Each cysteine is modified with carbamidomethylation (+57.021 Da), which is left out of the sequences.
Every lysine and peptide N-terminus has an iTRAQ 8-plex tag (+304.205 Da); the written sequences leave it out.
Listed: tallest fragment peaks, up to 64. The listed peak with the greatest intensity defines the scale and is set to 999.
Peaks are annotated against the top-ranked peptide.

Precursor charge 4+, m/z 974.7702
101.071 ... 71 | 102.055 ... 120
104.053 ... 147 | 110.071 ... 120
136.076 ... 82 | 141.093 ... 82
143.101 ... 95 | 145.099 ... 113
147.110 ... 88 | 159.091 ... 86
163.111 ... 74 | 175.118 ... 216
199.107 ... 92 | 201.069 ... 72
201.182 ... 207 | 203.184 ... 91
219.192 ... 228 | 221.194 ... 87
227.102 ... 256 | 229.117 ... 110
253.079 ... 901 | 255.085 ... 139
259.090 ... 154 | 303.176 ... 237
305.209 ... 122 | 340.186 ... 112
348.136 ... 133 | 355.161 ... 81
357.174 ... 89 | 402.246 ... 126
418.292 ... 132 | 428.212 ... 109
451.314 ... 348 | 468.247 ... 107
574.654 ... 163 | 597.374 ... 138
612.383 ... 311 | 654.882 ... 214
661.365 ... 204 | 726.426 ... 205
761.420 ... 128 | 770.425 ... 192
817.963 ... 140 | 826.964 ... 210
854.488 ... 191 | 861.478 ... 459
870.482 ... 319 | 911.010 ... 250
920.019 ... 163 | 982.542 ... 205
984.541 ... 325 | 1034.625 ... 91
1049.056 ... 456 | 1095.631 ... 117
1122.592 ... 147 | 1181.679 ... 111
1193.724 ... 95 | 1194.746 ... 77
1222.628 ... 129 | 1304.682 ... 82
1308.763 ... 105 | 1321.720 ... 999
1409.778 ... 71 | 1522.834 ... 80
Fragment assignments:
101.071  Q immonium
102.055  E immonium
104.053  M immonium
175.118  y1+
199.107  internal PE-CO
227.102  internal PE
229.117  internal LD
259.090  internal EE
303.176  y2+
340.186  internal LPE
402.246  y3+
468.247  internal PELQ
597.374  b5++
612.383  y5+
654.882  b6++
661.365  y11++
726.426  y6+
761.420  y13++
770.425  b9++
817.963  b10-H2O++
826.964  b10++
854.488  y7+
861.478  b11-H2O++
870.482  b11++
911.010  b12-H2O++
920.019  b12++
982.542  y8+
984.541  b13++
1049.056  b14++
1095.631  y9+
1122.592  b15++
1193.724  b5+
1222.628  y21++
1304.682  y11-NH3+
1308.763  b6+
1321.720  y11+
1522.834  b9-NH3+
First choice: KLDLDN(deam)SGSLSVEEFMSLPELQQNPLVQR (prob. 0.99)
Elemental formula: C156[13C]14H279N43[15N]2O56S; Mass error: +0.5 ppm; Matched intensity: 66%; Taxon: Penaeus vannamei; Precursor neutral mass: 3895.052 Da; Order not shown by the fragments: K1-D5, S7-G8, S17-L18, P19-E20, P25-L26

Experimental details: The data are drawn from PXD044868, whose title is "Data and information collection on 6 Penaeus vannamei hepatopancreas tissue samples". The specimen is from Penaeus vannamei. Sample details: material: hepatopancreas; treatment: white spot syndrome virus infection; time: 12 h post infection. The proteins were cleaved with trypsin. Tandem mass spectra were obtained on Q Exactive HF.